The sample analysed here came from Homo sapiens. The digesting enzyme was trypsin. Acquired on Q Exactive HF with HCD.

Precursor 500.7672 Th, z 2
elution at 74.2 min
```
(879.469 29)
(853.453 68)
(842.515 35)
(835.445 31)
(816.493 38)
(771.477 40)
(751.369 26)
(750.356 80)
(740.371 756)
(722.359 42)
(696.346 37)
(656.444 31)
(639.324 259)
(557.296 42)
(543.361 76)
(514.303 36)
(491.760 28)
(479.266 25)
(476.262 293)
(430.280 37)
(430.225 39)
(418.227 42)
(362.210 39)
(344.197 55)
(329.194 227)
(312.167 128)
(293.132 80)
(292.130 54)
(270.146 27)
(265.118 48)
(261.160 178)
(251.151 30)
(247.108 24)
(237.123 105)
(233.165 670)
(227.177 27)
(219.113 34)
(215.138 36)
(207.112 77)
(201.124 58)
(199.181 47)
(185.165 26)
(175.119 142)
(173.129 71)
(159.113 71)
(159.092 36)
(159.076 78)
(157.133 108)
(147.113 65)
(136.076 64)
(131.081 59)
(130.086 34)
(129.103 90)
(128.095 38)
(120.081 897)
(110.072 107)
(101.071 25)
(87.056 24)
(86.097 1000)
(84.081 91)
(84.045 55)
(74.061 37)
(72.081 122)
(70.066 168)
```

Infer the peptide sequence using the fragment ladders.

Converting the precursor at m/z 500.7672 (2+) to neutral mass gives 999.520 Da.

y ions, from the C-terminus, starting at water plus a proton (19.018):
y1 175.119: +156.101 = R
y3 329.194: +154.075 = a gap that may be G + P (this step gives no order)
y4 476.262: +147.068 = F
y5 639.324: +163.062 = Y
y6 740.371: +101.047 = T
y7 853.453: +113.082 = L/I
From: last y ion; to: whole peptide (MH+); difference: 147.07 = F

For the b series, read from the N-terminus and start from a proton (1.007):
b2 261.160: +260.153 = a gap that may be F + L/I (this step gives no order)
b3 362.210: +101.050 = T

Putting the steps together: FLTYF<154.075>R. This is not a full sequence. Leu and Ile weigh the same, so both are written L.

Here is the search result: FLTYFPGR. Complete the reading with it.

PG accounts for the 154.075 gap (calc. 154.074).
Peptide mass: 999.518 Da (calculated).

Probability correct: 0.99
Peak assignments:
  70.066 imm P
  74.061 imm T
  86.097 imm L/I
  120.081 imm F
  136.076 imm Y
  175.119 y1
  215.138 int(LT)
  233.165 a2
  237.123 int(TY-28)
  247.108 int(TY-18)
  261.160 b2
  265.118 int(TY)
  312.167 y3-17
  329.194 y3
  344.197 b3-18
  362.210 b3
  418.227 y7-18^2
  476.262 y4
  491.760 prec-18^2
  639.324 y5
  722.359 y6-18
  740.371 y6
  835.445 y7-18
  853.453 y7